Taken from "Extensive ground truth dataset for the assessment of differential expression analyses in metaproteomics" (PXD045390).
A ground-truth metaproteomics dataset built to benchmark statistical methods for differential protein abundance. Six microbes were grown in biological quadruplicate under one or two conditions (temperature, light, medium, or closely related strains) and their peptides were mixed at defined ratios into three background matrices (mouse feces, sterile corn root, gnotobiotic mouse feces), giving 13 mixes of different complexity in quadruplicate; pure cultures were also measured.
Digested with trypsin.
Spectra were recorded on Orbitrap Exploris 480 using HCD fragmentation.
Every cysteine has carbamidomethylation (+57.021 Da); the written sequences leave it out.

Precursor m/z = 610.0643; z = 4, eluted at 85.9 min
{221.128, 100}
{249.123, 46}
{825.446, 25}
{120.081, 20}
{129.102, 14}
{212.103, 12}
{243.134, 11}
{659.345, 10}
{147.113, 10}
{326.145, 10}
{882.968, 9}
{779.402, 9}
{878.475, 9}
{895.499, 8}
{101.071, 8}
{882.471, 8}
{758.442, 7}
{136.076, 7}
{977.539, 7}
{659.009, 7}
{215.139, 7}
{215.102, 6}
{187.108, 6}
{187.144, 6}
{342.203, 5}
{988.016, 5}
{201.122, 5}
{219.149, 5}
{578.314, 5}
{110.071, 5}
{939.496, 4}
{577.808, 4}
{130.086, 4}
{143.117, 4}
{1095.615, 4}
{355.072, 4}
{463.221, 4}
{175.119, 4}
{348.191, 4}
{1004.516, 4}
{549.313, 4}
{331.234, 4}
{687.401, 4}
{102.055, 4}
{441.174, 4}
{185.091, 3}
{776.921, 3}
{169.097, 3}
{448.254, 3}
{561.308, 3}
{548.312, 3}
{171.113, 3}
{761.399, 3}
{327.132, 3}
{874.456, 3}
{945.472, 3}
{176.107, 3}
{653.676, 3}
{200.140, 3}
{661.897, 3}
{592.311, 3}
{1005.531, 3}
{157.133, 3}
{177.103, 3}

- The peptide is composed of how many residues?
  A total of 22 residues.

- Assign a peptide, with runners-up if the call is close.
  TFVDPNNPDDVKTVHALQDAIK
Certainty: secure

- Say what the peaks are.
  101.071 imm Q, 110.071 imm H, 120.081 imm F, 129.102 y1-H2O, 130.086 y1-NH3, 147.113 y1, 187.108 int VD-CO, 201.122 int TV, 212.103 int PN, 215.102 int VD, 221.128 a2, 249.123 b2, 326.145 int PNN, 327.132 int DPN, 331.234 y3, 348.191 b3, 441.174 int DPNN, 448.254 y8^2+, 463.221 b4, 548.312 y10^2+, 659.009 y18^3+, 659.345 y18^3+ isotope, 661.897 y12^2+, 687.401 y6, 758.442 y7, 776.921 y14^2+, 779.402 y21^3+, 825.446 y15^2+, 878.475 y8-NH3, 882.471 y16^2+, 882.968 y16^2+ isotope, 895.499 y8, 939.496 y17^2+, 977.539 y9-NH3, 988.016 y18^2+, 1095.615 y10

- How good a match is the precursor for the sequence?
  -0.2 ppm, based on a calculated m/z of 610.0644.